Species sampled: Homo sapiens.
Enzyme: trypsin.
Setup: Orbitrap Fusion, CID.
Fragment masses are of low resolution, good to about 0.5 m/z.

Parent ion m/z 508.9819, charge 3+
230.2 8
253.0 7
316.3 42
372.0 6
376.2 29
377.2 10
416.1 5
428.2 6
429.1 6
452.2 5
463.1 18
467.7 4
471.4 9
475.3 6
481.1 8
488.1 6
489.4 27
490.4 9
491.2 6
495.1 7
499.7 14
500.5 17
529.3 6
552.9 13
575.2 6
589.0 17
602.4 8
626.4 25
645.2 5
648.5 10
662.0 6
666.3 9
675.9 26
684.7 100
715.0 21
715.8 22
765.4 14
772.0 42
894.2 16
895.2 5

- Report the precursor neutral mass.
  1523.924 Da, the result of (m/z minus 1.00728) times 3.

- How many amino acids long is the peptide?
  9 residues.

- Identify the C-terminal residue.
  Arginine (R)

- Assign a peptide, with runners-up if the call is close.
  1. (+229.16)-FAAFIDK(+229.16)VR (confidence 95%)

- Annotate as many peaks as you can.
  316.3 = y3++, 666.3 = b4+, 626.4 = b7++, 675.9 = b8++

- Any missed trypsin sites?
  Number missed: 1, directly after K7.